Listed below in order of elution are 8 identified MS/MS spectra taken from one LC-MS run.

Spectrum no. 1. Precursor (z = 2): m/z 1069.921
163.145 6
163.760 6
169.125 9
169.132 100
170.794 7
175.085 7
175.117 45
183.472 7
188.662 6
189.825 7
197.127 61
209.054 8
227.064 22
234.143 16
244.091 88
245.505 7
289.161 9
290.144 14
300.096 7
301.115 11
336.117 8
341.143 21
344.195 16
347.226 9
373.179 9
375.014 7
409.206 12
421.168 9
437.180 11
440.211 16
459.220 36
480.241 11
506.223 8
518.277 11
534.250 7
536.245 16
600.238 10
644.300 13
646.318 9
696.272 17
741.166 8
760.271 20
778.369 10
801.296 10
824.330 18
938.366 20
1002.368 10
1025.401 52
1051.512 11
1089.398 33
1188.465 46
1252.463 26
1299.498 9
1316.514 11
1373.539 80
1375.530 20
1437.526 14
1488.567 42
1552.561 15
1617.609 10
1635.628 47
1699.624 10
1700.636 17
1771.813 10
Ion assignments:
175.117	y1 +R
290.144	y2 +D
437.180	y3 +M(ox)
600.238	y4 +Y
760.271	y5 +C(cam)
1002.368	y7 +NQ
1089.398	y8 +S
1252.463	y9 +Y
1437.526	y11 +GQ
1552.561	y12 +D
1699.624	y13 +F
244.091	b2 +DQ
341.143	b3 +P
440.211	b4 +V
373.179	y3-64
536.245	y4-64
696.272	y5-64
824.330	y6-64
938.366	y7-64
1025.401	y8-64
1188.465	y9-64
1316.514	y10-64
1373.539	y11-64
1488.567	y12-64
1635.628	y13-64
227.064	b2-17
301.115	internal DGQ
344.195	internal PVF
459.220	internal PVFD
644.300	internal PVFDGQ
1700.636	y13 M+1
Ranked matches:
1. DQPVFDGQYSNQC(cam)YM(ox)DR	99%
Monoisotopic mass: 2137.8470 Da
Order not fixed by the main ion series: D1-Q2, G7-Q8, N11-Q12

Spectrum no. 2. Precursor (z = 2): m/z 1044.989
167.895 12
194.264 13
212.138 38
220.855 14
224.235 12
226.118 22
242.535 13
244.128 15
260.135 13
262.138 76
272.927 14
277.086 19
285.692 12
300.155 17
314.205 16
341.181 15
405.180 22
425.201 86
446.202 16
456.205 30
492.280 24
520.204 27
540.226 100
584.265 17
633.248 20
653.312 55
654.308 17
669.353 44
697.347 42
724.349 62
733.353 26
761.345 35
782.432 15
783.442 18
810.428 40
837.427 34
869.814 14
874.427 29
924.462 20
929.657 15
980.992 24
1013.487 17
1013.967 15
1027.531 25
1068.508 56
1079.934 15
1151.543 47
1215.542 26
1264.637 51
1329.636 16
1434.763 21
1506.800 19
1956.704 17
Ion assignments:
262.138	y2 +DK
425.201	y3 +Y
540.226	y4 +D
653.312	y5 +L
724.349	y6 +A
837.427	y7 +L
924.462	y8 +S
1068.508	y10 +GS
1215.542	y11 +M(ox)
405.180	b3 +KM(ox)E
520.204	b4 +D
761.345	b7 +AGI
874.427	b8 +I
244.128	y2-18
1151.543	y11-64
1264.637	y12-64
212.138	b2-64
341.181	b3-64
456.205	b4-64
584.265	b6-64
697.347	b7-64
810.428	b8-64
733.353	a7
277.086	internal M(ox)E
300.155	internal ALD
Ranked matches:
1. KM(ox)EDAGIIM(ox)GSSLALDYDK	99%
Monoisotopic mass: 2087.9755 Da
Order not fixed by the main ion series: K1-E3, A5-I7, G10-S11, D18-K19

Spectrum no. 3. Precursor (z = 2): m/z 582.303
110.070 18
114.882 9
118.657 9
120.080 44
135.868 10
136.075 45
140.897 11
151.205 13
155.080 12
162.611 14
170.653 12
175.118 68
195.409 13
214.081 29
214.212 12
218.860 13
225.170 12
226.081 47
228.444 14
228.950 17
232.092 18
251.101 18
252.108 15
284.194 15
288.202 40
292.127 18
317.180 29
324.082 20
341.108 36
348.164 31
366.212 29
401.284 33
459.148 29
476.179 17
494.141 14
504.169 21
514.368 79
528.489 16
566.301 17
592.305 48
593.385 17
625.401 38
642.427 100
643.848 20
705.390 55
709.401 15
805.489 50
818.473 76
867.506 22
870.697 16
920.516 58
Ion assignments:
175.118	y1 +R
288.202	y2 +L
401.284	y3 +L
514.368	y4 +L
642.427	y5 +Q
805.489	y6 +Y
920.516	y7 +D
625.401	y5-17
226.081	b2-18
341.108	b3-18
504.169	b4-18
292.127	internal YQ
136.075	Y immonium
Ranked matches:
1. ENDYQLLLR	99%
Monoisotopic mass: 1162.5982 Da
Order not fixed by the main ion series: E1-N2

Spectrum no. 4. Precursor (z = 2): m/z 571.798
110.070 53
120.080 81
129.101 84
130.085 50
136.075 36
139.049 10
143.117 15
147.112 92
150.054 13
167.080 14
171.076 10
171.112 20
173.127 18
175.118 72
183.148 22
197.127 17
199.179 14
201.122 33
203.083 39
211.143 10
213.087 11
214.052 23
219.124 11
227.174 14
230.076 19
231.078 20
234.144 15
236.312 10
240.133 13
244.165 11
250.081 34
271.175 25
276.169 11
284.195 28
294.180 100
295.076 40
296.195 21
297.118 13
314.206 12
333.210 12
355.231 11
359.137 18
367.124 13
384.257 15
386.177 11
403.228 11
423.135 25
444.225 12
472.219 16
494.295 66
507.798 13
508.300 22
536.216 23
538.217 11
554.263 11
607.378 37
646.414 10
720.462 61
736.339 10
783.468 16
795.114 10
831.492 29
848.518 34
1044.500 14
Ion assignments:
147.112	y1 +K
294.180	y2 +F
494.295	y4 +SI
607.378	y5 +I
720.462	y6 +L
848.518	y7 +Q
295.076	b2 +M(ox)M(ox)
423.135	b3 +Q
536.216	b4 +L
736.339	b6 +IS
129.101	y1-18
130.085	y1-17
276.169	y2-18
831.492	y7-17
231.078	b2-64
359.137	b3-64
472.219	b4-64
296.195	internal LIS-18
314.206	internal LIS
355.231	internal QLI
120.080	F immonium
Ranked matches:
1. M(ox)M(ox)QLISIFK	99%
Monoisotopic mass: 1141.5875 Da
Order not fixed by the main ion series: none

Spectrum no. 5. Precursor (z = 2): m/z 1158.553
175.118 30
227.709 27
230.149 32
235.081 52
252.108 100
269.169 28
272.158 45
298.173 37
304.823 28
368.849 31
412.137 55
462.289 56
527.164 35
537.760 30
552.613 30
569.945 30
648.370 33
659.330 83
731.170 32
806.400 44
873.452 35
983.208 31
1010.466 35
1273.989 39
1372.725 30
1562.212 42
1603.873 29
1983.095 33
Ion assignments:
462.289	y4
648.370	y5 +W
252.108	b2 +NH
412.137	b3 +C(cam)
527.164	b4 +D
1010.466	b8
230.149	y2-18
235.081	b2-17
Ranked matches:
1. NHC(cam)DKLELLVDDESWTLTK	90%
Monoisotopic mass: 2315.1104 Da
Order not fixed by the main ion series: N1-H2, K5-L8, L9-S14, T16-K19

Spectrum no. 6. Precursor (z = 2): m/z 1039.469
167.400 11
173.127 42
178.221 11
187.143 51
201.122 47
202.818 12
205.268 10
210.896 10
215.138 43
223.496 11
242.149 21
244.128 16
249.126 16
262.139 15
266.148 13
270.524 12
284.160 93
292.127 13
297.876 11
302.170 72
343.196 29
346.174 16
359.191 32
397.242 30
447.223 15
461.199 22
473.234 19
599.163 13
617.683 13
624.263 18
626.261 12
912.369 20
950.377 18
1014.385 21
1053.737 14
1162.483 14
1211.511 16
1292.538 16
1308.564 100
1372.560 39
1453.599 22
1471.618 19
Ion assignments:
262.139	y2 +DK
359.191	y3 +P
473.234	y4 +N
912.369	y7 +YM(ox)E
1372.560	y11
201.122	b2 +SI
302.170	b3 +T
244.128	y2-18
1211.511	y10-64
1308.564	y11-64
284.160	b3-18
397.242	b4-18
173.127	a2
187.143	internal IT-28
215.138	internal IT
242.149	internal IQ
292.127	internal QY
343.196	internal TIQ
346.174	internal PFT
461.199	internal PFTD
624.263	internal PFTDY
Ranked matches:
1. SITIQYPFTDYM(ox)ENPDK	90%
Monoisotopic mass: 2076.9350 Da
Order not fixed by the main ion series: S1-I2, I4-Y6, P7-D10, Y11-E13, D16-K17

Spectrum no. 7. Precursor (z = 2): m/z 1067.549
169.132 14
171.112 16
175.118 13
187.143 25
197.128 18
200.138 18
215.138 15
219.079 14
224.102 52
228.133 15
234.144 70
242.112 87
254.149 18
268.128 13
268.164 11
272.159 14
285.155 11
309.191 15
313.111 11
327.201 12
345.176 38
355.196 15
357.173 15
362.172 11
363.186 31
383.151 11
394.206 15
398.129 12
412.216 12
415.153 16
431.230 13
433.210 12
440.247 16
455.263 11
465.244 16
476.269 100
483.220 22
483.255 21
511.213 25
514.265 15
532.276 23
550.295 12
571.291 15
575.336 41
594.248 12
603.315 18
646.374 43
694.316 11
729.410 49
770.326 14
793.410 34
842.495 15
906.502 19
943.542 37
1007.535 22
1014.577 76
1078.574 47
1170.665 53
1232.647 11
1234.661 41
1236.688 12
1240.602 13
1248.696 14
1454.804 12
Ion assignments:
234.144	y2 +SK
363.186	y3 +E
476.269	y4 +L
575.336	y5 +V
646.374	y6 +A
793.410	y7 +M(ox)
906.502	y8 +I
1007.535	y9 +T
1078.574	y10 +A
1234.661	y12 +GV
345.176	y3-18
729.410	y7-64
842.495	y8-64
943.542	y9-64
1014.577	y10-64
1170.665	y12-64
242.112	b3-18
355.196	b4-18
412.216	b5-18
483.255	b6-18
770.326	b9-17
171.112	internal LG
187.143	internal TL-28
197.128	internal TL-18
215.138	internal TL
219.079	internal M(ox)A
228.133	internal GLG
254.149	internal TLG-18
272.159	internal TLG
285.155	internal NGL
327.201	internal GLGV
357.173	internal LGAD
362.172	internal TIM(ox)
431.230	internal IM(ox)AV
433.210	internal ATIM(ox)
Ranked matches:
1. GTTLGADNGLGVATIM(ox)AVLESK	90%
Monoisotopic mass: 2133.0987 Da
Order not fixed by the main ion series: G1-L10, G11-V12, S21-K22

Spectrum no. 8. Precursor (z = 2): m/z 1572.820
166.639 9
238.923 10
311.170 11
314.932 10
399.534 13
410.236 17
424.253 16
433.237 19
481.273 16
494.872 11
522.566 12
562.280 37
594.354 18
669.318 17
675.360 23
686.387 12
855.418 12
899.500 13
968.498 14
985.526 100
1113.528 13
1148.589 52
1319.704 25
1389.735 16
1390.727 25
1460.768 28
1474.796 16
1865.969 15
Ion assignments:
433.237	y4
562.280	y5 +E
675.360	y6 +I
985.526	y9 +PNV
1148.589	y10 +Y
1389.735	y13 +AGI
1460.768	y14 +A
855.418	b9
968.498	b10 +L
669.318	b7-18
1865.969	b21-18
311.170	internal PNV
410.236	internal PALGA
424.253	internal PNVI
481.273	internal PALGAA
1390.727	y13 M+1
Ranked matches:
1. IAASDQTPALGAAIYAAVAAGIYPNVIEASQK	90%
Monoisotopic mass: 3143.6503 Da
Order not fixed by the main ion series: I1-A9, G11-V18, A20-I22, P24-V26, A29-K32

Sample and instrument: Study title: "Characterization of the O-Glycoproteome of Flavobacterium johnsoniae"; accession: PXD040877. Species: Flavobacterium johnsoniae UW101. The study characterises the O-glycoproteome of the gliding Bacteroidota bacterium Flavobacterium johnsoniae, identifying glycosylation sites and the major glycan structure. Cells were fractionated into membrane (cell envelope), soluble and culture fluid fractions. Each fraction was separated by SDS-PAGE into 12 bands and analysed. Sample conditions: strain: UW101; material: soluble fraction; extract: SDS-PAGE gel bands, trypsin digest. The protein sample was treated with trypsin for digestion. Measurements were performed with Orbitrap Fusion Lumos as the instrument.